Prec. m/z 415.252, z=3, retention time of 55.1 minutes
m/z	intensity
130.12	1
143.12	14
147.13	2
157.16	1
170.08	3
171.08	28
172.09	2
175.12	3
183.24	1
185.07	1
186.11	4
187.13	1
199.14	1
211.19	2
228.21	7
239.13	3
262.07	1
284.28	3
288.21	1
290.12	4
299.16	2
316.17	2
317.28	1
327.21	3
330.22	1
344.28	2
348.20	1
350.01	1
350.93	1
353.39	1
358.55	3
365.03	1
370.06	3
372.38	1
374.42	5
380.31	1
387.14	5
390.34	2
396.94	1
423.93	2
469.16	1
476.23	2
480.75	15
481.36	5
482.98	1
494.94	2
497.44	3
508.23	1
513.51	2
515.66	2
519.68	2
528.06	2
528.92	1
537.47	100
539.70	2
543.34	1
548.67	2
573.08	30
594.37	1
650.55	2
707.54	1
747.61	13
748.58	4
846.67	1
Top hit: VAINVPIFKDK
Confidence in the match: firm
Alternative assignments: nothing close
PTMs: none; Molecular formula: C59H98N14O15; Calculated monoisotopic mass: 1242.7336 Da; Explained intensity: 62%; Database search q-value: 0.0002; Observed mass: 1242.734 Da
Peak labels:
b2: 171.08
b3: 284.28
y6 2+: 374.42
y8 2+: 480.75
b5: 497.44
y4 or y9 2+: 537.47
y10 2+: 573.08
y6: 747.61
y6 M+1: 748.58

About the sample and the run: The sample was prepared from Ovis aries. Sample details: strain: Ile-de-France; material: granulosa cells from preovulatory follicles; fraction: gel band 1. Peptides were produced with trypsin as the protease. Mass spectrometer: LTQ Orbitrap Velos. Fragment tolerance: 0.5 m/z.